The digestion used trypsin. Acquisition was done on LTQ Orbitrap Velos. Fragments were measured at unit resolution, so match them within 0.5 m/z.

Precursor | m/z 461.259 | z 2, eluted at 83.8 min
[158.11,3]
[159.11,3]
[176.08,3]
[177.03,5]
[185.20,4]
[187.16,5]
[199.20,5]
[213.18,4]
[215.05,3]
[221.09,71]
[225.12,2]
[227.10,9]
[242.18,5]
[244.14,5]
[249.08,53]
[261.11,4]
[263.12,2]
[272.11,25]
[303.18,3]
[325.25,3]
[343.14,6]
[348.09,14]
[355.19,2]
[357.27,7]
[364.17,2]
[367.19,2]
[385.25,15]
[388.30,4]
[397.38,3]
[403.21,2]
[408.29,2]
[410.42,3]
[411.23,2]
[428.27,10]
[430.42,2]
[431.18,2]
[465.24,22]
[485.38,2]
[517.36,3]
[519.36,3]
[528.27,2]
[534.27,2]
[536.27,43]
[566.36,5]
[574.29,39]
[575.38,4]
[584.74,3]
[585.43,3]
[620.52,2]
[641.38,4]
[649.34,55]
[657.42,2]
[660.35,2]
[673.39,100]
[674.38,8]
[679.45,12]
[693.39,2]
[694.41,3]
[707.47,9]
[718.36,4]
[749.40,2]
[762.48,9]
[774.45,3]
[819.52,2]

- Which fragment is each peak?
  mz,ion
388.30,y4
517.36,y5
574.29,y6
673.39,y7
249.08,b2
348.09,b3
534.27,b5
718.36,b7
187.16,y2-NH3
221.09,a2
575.38,y6 isotope
674.38,y7 isotope

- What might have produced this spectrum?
  TFVGEALGK 99%

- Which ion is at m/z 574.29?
  The signal at m/z 574.29 corresponds to y6, namely the last 6 residues (GEALGK), charge 1+.

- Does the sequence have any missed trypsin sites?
  It has none.